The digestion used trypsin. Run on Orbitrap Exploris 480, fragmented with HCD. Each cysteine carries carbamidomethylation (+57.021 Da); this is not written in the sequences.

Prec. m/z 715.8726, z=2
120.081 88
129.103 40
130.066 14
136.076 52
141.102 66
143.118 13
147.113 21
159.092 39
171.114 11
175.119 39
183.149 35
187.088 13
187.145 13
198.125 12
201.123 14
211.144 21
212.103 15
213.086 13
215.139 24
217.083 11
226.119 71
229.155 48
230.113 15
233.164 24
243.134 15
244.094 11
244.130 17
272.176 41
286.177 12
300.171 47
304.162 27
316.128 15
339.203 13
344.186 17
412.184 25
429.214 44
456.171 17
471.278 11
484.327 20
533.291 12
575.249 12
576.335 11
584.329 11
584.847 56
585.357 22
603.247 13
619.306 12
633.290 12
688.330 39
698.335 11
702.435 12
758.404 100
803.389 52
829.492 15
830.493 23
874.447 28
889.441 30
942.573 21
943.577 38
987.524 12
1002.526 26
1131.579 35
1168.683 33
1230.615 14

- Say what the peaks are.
  147.113 (y1 +K), 533.291 (y5), 758.404 (y7 +PQ), 889.441 (y8 +M), 1002.526 (y9 +L), 1131.579 (y10 +E), 300.171 (b2 +IW), 429.214 (b3 +E), 129.103 (y1-H2O), 272.176 (a2), 412.184 (internal-PQAD), 159.092 (imm. W)

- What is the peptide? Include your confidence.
  IWELMPQADSIK [confident, 99%]
Likely also present: RPYTEGLGLENIGLDVDER (3+), giving 175.119 (y1), 304.162 (y2), 803.389 (y7), 874.447 (b8), 987.524 (b9), 1230.615 (b11)